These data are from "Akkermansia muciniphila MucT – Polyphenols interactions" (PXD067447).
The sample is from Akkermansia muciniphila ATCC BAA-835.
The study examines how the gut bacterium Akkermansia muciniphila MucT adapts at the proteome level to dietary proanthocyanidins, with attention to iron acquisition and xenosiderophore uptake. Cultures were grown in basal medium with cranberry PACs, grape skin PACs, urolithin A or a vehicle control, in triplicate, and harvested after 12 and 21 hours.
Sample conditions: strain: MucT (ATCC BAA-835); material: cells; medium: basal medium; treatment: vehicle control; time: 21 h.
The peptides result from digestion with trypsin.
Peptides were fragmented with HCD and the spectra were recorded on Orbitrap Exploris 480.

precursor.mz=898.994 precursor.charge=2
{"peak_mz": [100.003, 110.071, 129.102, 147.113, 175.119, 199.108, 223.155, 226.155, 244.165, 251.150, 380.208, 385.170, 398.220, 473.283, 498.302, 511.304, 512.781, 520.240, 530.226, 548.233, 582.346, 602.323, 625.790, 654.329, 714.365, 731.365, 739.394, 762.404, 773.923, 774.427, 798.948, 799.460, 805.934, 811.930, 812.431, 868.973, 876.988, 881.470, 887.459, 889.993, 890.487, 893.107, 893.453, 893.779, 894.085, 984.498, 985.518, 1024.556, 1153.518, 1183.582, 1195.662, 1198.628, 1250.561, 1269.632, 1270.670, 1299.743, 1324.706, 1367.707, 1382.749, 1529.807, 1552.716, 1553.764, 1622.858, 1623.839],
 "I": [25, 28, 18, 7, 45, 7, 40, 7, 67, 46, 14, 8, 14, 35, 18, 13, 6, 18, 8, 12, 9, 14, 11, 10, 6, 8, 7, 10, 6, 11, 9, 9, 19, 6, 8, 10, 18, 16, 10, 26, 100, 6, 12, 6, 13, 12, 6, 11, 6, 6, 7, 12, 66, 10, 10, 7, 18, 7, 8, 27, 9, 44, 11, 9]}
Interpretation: HIFLATLNREEAQVR (prob. 99%)
Elemental formula: C79H129N25O23; Calculated mass: 1795.9693 Da; Share of listed intensity explained: 51%; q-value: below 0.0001; Protein match: PpiC-type peptidyl-prolyl cis-trans isomerase (Amuc_0167, B2ULW7); Protein positions: 215-229; Organism: Akkermansia muciniphila; Neutral mass: 1795.973 Da
Peak identities: 110.071 = imm H, 175.119 = y1, 223.155 = a2, 251.150 = b2, 380.208 = b3-H2O, 398.220 = b3, 473.283 = y4, 511.304 = b4, 582.346 = b5, 602.323 = y5, 654.329 = b11-NH3++, 731.365 = y6, 762.404 = b13++, 773.923 = y13++, 811.930 = b14++, 812.431 = b14++ isotope, 887.459 = y7, 889.993 = precursor-H2O++, 890.487 = precursor-NH3++, 984.498 = y8-NH3, 1195.662 = b10, 1198.628 = y10-NH3, 1269.632 = y11-NH3, 1324.706 = b11, 1382.749 = y12-NH3, 1529.807 = y13-NH3, 1622.858 = b14